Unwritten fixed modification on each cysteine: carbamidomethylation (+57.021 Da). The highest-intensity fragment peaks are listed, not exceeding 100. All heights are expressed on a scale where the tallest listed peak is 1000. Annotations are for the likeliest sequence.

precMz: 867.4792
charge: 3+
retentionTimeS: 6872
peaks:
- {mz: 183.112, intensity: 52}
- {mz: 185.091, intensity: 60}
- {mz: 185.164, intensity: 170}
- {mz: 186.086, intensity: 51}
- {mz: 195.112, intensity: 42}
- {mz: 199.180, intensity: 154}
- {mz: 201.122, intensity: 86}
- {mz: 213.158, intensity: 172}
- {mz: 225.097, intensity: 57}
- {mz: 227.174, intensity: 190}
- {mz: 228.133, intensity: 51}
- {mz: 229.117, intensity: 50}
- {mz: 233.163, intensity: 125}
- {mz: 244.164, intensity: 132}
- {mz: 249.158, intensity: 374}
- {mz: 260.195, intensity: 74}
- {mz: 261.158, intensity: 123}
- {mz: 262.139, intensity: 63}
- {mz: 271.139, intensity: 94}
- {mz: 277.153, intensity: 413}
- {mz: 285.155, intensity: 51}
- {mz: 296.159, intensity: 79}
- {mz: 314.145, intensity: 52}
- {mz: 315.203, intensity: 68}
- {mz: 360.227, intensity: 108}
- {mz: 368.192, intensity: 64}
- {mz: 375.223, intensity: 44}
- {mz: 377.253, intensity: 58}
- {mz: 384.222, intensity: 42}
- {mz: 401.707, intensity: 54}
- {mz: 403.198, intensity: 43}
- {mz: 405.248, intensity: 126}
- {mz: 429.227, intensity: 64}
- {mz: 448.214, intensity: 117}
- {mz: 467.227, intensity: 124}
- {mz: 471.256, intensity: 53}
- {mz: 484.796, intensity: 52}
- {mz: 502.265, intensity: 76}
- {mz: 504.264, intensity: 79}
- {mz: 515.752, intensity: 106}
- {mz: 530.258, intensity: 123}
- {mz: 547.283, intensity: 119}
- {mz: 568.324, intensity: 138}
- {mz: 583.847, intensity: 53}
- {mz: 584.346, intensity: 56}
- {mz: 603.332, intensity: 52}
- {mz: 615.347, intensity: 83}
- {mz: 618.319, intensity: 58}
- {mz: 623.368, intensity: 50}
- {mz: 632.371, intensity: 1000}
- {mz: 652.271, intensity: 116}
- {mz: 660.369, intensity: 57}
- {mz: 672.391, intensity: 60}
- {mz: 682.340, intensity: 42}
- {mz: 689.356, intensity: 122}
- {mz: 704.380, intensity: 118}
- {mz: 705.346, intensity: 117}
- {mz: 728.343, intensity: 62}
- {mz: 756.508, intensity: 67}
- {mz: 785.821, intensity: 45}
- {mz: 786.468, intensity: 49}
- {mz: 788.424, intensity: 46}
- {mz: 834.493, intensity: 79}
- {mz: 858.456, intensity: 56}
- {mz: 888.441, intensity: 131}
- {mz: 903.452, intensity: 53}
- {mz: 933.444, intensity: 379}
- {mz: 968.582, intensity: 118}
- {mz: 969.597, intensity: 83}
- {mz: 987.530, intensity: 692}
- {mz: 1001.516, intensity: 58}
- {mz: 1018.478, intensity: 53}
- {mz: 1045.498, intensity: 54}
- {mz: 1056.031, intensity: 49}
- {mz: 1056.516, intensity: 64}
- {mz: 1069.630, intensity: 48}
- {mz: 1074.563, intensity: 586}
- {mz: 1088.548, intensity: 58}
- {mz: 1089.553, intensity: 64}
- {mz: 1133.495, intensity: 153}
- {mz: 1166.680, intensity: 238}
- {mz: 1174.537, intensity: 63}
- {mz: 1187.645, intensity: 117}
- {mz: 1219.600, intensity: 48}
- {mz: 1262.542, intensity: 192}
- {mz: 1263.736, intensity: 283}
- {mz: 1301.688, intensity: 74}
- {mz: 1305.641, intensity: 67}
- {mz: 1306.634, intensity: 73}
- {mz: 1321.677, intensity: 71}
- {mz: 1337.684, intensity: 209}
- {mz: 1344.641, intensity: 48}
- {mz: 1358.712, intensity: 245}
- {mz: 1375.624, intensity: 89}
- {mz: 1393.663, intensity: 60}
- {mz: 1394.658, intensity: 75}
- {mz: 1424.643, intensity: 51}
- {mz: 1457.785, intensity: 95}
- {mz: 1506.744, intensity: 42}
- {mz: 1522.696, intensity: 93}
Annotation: 756.508 is y6 | 968.582 is y8 +PD | 484.796 is y8++ | 1069.630 is y9 +T | 1166.680 is y10 +P | 583.847 is y10++ | 1263.736 is y11 +P | 632.371 is y11++ | 834.493 is y15++ | 705.346 is b7 | 933.444 is b9 +PM | 1337.684 is b13 | 623.368 is y11-H2O++ | 296.159 is int(PPT) | 405.248 is int(PLPP) | 652.271 is int(PPDNPM) | 584.346 is y10++ isotope
Likeliest peptide: APLPPDNPMPPPLPPTPDQVIIRK (0.90)
Modified residues: none
Elemental formula: C120H194N30O32S
Calculated mass: 2599.4196 Da
Error: -1.5 ppm
Intensity explained: 26%
Backbone bonds with an ion: 7 of 23
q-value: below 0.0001
Species: Sparus aurata
Precursor neutral mass: 2599.416 Da
Probable second peptide in the scan: LYVGNLSPSVTVEDLK (2+), giving 260.195 is y2 | 277.153 is b2 | 375.223 is y3 | 504.264 is y4 | 547.283 is b5 | 603.332 is y5 | 660.369 is b6 | 704.380 is y6 | 987.530 is y9 | 1074.563 is y10 | 1187.645 is y11 | 1301.688 is y12 | 1358.712 is y13 | 1457.785 is y14

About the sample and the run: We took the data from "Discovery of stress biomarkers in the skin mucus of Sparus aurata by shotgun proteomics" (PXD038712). The sample analysed here came from Sparus aurata. Sample details: material: skin mucus; treatment: hypoxia. The proteins underwent trypsin digestion. Recorded on Q Exactive.